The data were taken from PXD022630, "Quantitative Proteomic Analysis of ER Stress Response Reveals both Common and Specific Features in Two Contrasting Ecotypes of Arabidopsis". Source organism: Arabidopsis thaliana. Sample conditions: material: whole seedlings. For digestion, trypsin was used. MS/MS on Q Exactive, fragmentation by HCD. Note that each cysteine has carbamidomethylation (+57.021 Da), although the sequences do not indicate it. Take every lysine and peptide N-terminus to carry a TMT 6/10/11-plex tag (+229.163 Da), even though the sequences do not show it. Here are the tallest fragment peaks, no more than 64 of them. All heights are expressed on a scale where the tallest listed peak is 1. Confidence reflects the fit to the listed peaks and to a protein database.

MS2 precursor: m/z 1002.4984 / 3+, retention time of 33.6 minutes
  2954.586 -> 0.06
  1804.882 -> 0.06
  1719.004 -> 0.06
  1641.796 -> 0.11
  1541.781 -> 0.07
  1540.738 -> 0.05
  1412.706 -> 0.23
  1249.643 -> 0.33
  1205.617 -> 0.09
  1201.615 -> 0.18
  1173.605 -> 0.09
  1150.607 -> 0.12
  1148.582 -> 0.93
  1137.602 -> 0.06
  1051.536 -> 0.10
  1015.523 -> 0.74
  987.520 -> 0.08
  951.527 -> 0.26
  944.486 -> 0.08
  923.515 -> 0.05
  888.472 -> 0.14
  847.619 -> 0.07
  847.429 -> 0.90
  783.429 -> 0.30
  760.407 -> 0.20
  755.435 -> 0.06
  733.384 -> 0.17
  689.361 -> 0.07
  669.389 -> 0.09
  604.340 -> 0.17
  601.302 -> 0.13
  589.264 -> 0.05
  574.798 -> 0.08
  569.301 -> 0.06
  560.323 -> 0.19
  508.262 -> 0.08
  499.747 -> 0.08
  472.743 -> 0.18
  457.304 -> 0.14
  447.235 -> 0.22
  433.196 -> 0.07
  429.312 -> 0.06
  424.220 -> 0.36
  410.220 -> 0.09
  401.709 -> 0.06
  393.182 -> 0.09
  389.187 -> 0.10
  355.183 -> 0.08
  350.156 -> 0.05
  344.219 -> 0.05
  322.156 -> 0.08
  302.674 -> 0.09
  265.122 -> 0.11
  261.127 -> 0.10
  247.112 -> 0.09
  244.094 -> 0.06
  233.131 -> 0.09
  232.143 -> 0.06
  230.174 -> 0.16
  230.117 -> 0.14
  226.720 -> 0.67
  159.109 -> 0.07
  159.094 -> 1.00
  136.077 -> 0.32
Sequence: NIM(+15.99)ENPAWYTQYTPYQAEISQGR - 99%
Molecular formula: C131[13C]4H198N33[15N]O42S | Calculated mass: 3004.4228 Da | Error: +16.8 ppm | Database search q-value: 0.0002 | Observed mass: 3004.473 Da
Peak labels:
- 136.077: imm Y
- 159.094: imm W
- 230.117: int(TQ)
- 230.174: tag ion
- 232.143: y2
- 233.131: int(IM(+15.99)-CO)
- 244.094: int(EN)
- 247.112: int(YT-H2O)
- 261.127: int(IM(+15.99))
- 265.122: int(YT)
- 322.156: int(WY-CO)
- 344.219: b1
- 350.156: int(WY)
- 355.183: int(PAW)
- 389.187: int(PYQ)
- 393.182: int(YTQ)
- 429.312: a2
- 447.235: y4
- 457.304: b2
- 560.323: y5
- 574.798: y10 2+
- 589.264: int(PYQAE)
- 604.340: b3
- 669.389: b4-CH4SO
- 689.361: y6
- 733.384: b4
- 760.407: y7
- 783.429: b5-CH4SO
- 847.429: b5
- 888.472: y8
- 944.486: b6
- 951.527: b7-CH4SO
- 987.520: a7
- 1015.523: b7
- 1051.536: y9
- 1137.602: b8-CH4SO
- 1148.582: y10
- 1173.605: a8
- 1201.615: b8
- 1249.643: y11
- 1412.706: y12
- 1540.738: y13
- 1641.796: y14
- 1804.882: y15